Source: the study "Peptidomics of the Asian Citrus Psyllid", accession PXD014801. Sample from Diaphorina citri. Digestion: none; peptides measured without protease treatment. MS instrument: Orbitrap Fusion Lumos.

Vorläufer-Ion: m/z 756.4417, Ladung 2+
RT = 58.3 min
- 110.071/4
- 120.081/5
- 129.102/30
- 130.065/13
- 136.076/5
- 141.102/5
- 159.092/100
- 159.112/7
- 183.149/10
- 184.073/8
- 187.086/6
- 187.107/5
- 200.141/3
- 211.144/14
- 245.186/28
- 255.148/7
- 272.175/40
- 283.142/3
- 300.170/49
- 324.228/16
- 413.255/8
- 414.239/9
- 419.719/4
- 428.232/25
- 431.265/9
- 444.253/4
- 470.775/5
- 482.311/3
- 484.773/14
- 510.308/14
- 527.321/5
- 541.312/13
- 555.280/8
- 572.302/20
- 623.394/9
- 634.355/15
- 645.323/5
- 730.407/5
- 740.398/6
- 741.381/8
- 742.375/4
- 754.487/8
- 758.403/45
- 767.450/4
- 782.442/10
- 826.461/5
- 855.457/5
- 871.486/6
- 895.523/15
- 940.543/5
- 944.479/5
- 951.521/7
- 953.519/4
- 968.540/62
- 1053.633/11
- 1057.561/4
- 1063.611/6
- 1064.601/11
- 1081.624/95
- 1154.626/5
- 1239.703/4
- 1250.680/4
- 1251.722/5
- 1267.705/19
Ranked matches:
  SVKESNLPIIWLL - 99%
Modified residues: none; Monoisotopic mass: 1510.8759 Da; Error: -4.7 ppm; Intensity explained: 76%; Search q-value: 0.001; Protein: Adenylate kinase isoenzyme 1-like (LOC103505531, A0A3Q0IKF1); Order taken from the database: S1-V2, K3-N6
Matched peaks: 245.186 y2, 431.265 y3, 754.487 y6, 187.107 b2, 645.323 b6, 758.403 b7, 855.457 b8, 428.232 b8(2+), 968.540 b9, 484.773 b9(2+), 1081.624 b10, 541.312 b10(2+), 1267.705 b11, 634.355 b11(2+), 413.255 y3-18, 740.398 b7-18, 741.381 b7-17, 419.719 b8-17(2+), 951.521 b9-17, 1063.611 b10-18, 1064.601 b10-17, 1250.680 b11-17, 159.112 a2, 730.407 a7, 940.543 a9, 1053.633 a10, 1239.703 a11, 183.149 LP-28 internal, 211.144 LP internal, 272.175 IW-28 internal, 300.170 IW internal, 324.228 LPI internal, 510.308 PIIW internal, 623.394 PIIWL internal, 159.092 imm(W)